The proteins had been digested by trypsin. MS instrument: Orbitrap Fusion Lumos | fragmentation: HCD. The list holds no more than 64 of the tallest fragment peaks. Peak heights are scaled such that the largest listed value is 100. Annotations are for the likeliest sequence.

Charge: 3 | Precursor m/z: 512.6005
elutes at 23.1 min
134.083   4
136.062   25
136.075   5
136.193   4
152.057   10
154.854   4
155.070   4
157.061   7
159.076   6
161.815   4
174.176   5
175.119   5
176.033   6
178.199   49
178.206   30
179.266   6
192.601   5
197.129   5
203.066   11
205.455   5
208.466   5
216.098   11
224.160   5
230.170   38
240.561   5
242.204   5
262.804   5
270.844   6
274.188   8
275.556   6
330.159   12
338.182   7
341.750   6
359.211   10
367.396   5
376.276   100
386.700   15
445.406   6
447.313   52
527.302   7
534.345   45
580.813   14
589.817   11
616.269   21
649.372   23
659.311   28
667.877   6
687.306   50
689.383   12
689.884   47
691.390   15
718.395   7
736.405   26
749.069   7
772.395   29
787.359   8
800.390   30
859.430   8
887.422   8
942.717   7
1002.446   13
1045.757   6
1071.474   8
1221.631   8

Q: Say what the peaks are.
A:
internal SA: 159.076
internal SD: 203.066
b2: 216.098
y2^2+: 224.160
tag ion: 230.170
y1: 376.276
y2: 447.313
y3: 534.345
b5: 616.269
y4: 649.372
a6: 659.311
b6: 687.306
y5-H2O: 718.395
y5: 736.405
a7: 772.395
b7: 800.390
a8: 859.430
b8: 887.422
b9: 1002.446
b10-H2O: 1071.474

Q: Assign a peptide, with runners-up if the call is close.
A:
1. SQERDALSDSAK[+229.1629] (99%)

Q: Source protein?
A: Golgb1 protein (Golgb1, B2RWW2), residues 1785 to 1796.

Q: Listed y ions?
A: y1, y2, y3, y4 and y5.

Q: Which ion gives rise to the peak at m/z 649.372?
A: The peak at m/z 649.372 is y4: the last 4 residues (DSAK), charge 1+.

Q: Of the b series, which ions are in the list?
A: b2, b5, b6, b7, b8 and b9.